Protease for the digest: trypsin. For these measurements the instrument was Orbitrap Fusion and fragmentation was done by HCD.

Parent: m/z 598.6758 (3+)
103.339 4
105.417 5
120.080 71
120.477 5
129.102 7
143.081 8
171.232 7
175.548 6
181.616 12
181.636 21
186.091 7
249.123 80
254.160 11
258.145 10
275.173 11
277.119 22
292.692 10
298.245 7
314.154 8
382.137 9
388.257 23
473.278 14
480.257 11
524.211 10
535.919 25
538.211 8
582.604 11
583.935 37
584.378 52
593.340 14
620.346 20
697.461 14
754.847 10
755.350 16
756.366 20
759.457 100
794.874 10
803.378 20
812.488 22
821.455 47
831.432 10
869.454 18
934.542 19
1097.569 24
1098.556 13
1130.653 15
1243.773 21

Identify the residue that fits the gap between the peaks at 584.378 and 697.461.
The separation is 113.083, consistent with leucine or isoleucine (L/I) at residue mass 113.084.

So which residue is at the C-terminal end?
Lysine, i.e. K.

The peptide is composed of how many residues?
Residues: 15.

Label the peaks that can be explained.
m/z 275.173: y(2)
m/z 388.257: y(3)
m/z 584.378: y(5)
m/z 292.692: y(5)^2+
m/z 697.461: y(6)
m/z 812.488: y(7)
m/z 759.457: y(13)^2+
m/z 277.119: b(2)
m/z 756.366: b(6)
m/z 869.454: b(7)
m/z 1097.569: b(9)
m/z 129.102: y(1)-H2O
m/z 258.145: y(2)-NH3
m/z 249.123: a(2)
m/z 254.160: PR internal
m/z 480.257: EPRP internal
m/z 593.340: PRPEL internal
m/z 120.080: immonium F

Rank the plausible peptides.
{"FEPRPELIDLPVLQK": "firm"}

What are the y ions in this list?
y2, y3, y5, y6, y7 and y13.